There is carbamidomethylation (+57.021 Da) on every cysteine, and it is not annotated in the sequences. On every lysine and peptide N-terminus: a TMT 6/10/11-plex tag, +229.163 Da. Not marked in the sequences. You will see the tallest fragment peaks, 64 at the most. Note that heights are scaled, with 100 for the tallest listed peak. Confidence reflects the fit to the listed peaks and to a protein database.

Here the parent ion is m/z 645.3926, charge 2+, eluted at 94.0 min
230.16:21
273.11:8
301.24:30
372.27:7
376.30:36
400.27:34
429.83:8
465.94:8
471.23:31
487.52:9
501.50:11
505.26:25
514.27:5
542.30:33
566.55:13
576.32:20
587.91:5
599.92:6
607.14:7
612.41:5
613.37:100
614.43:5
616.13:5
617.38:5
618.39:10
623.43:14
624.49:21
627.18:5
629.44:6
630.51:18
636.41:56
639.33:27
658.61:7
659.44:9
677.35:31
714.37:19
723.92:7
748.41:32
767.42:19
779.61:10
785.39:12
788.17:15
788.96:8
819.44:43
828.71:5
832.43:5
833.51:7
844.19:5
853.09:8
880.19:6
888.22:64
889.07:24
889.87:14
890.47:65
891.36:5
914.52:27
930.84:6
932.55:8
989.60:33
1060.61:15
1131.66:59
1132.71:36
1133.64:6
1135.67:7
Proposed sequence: AVAAATAEK
Conf.: 0.99
Modified residues: only the fixed ones; Chemical formula: C51[13C]8H102N12[15N]2O17; Monoisotopic mass: 1288.7756 Da; Precursor mass error: -3.9 ppm; Matched intensity: 57%; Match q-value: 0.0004; Neutral mass: 1288.771 Da
Matched peaks:
y1	376.30
y2	505.26
y3	576.32
y4	677.35
y5	748.41
y6	819.44
y7	890.47
y8	989.60
b1	301.24
b2	400.27
b3	471.23
b4	542.30
b5	613.37
b6	714.37
b7	785.39
b8	914.52
y4-H2O	659.44
b7-H2O	767.42
a1	273.11
a2	372.27
a4	514.27
precursor-H2O 2+	636.41
b5 M+1	614.43
y7 M+1	891.36

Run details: The specimen is from Rattus norvegicus. Sample details: strain: Han Wistar (RjHan:WI); time: 12 weeks on diet; diet: CDAA and CSAA animals mixed in one TMT plex. Cleavage enzyme: trypsin. Instrument: Orbitrap Fusion Lumos, CID. Low-resolution MS/MS; allow 0.5 m/z on fragment masses.